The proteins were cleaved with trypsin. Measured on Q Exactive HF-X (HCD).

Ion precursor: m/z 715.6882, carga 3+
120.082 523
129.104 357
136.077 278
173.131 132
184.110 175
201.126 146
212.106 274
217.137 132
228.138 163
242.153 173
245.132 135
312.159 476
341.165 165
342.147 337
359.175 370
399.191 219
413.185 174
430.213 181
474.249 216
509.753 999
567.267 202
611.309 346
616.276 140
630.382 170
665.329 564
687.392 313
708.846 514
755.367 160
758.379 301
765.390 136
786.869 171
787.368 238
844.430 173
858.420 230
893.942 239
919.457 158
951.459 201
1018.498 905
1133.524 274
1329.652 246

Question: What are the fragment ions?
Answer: 120.082 is imm(F) | 136.077 is imm(Y) | 173.131 is internal IS-CO | 184.110 is a2 | 201.126 is internal IS | 212.106 is b2 | 217.137 is internal PF-CO | 245.132 is internal PF | 312.159 is internal PVD | 341.165 is b3-H2O | 342.147 is b3-NH3 | 359.175 is b3 | 399.191 is internal SPVD | 413.185 is b4-NH3 | 430.213 is b4 | 474.249 is y4 | 509.753 is y8²⁺ | 567.267 is y9²⁺ | 611.309 is y5 | 616.276 is b6 | 665.329 is y11²⁺ | 708.846 is y12²⁺ | 758.379 is y6 | 765.390 is y13²⁺ | 858.420 is y15²⁺ | 893.942 is y16²⁺ | 1018.498 is y8 | 1133.524 is y9 | 1329.652 is y11

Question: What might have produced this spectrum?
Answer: NPFAGEISPVDPYFHQNGR
Probability: 99%

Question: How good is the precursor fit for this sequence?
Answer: The calculated m/z comes out at 715.6765, for an error of +16.4 ppm.

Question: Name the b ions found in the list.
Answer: b2, b3, b4 and b6.

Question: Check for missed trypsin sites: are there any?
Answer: Zero.

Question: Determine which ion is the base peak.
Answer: That peak, m/z 509.753, is y8²⁺: the last 8 residues (PYFHQNGR), charge 2+.